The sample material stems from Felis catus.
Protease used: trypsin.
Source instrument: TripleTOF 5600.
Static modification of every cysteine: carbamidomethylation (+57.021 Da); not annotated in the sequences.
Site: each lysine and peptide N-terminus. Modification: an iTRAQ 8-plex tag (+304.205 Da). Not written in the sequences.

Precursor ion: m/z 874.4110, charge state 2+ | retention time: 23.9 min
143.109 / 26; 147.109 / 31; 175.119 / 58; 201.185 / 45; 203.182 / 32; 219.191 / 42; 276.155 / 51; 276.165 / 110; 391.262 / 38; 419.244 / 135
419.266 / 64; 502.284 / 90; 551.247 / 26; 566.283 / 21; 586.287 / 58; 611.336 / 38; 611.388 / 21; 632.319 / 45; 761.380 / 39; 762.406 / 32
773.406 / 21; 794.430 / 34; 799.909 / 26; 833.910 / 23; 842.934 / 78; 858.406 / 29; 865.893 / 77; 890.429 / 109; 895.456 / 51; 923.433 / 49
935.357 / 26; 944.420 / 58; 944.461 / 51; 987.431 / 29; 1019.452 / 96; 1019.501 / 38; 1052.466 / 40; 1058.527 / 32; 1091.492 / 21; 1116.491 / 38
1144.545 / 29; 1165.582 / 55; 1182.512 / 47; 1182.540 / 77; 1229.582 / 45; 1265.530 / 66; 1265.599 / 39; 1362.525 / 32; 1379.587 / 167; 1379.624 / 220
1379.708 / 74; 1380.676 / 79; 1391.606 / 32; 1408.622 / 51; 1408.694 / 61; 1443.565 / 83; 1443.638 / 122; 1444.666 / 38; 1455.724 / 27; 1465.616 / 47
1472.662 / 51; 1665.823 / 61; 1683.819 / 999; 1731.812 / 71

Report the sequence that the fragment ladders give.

The precursor, m/z 874.4110 with charge state 2+, has neutral mass 1746.807 Da.

y series, C-terminal residue first, counted from water plus a proton (19.018):
y1 175.119: +156.101 = R
y2 276.165: +101.046 = T
y? 761.380: +485.215 = a gap, left open
y? 890.429: +129.049 = E
y? 1019.452: +129.023 = E
How far from the last y ion to MH+? 728.36 = a gap, left open

For the b series, read from the N-terminus and start from a proton (1.007):
b2 566.283: +565.276 = maybe C(+57.02) + T, or M(+15.99) + N, after taking off the terminal +304.21; order not shown
b4 858.406: +292.123 = maybe E + Y; order not shown
b5 987.431: +129.025 = E
b6 1116.491: +129.060 = E
b7 1229.582: +113.091 = L/I
b9 1472.662: +243.080 = maybe D + Q, or E + N; order not shown
What remains between the final b ion and the whole peptide (MH+, less water)? 257.14 = maybe R + T; order not shown

Given the precursor mass, the b ion at 566.283 and the y ion at 1019.452 break bonds that are 163.09 apart: Y

Reading, N- to C-terminus: (565.276 Da)YEEEL(243.080 Da)TR (unresolved stretches are given as masses). Each L may be isoleucine.

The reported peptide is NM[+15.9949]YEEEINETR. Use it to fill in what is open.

565.276 = [+304.2054]-NM[+15.9949] (calculated 565.284)
243.080 = NE (calculated 243.086)
Total: 1746.804 Da calculated, 1746.807 Da from the precursor.

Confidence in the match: 0.99
Explained peaks: y1 = 175.12; y2 = 276.17; a1 = 391.26; b2 = 566.28; y6 = 761.38; b4 = 858.41; prec-NH3 2+ = 865.89; y7 = 890.43; b5 = 987.43; y8 = 1019.45; b6 = 1116.49; y9 = 1182.54; b7 = 1229.58; a9 = 1444.67; b9 = 1472.66